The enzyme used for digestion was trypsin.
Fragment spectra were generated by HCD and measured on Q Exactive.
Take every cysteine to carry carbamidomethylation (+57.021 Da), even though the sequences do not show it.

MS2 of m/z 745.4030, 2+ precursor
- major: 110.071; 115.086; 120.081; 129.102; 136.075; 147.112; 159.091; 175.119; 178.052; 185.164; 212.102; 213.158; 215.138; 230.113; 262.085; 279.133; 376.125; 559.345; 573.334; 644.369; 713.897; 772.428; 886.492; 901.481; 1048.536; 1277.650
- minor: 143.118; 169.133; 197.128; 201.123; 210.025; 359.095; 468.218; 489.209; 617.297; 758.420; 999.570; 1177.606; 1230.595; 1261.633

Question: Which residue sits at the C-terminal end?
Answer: Arginine (R).

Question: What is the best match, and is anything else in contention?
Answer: VLTQFEQAGIVER, probability 0.99

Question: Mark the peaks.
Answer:
175.12: y1
573.33: y5
644.37: y6
772.43: y7
901.48: y8
1048.54: y9
1277.65: y11
213.16: b2
185.16: a2
197.13: LT-H2O internal
212.10: TQ-H2O internal
215.14: LT internal
230.11: TQ internal
120.08: Imm-F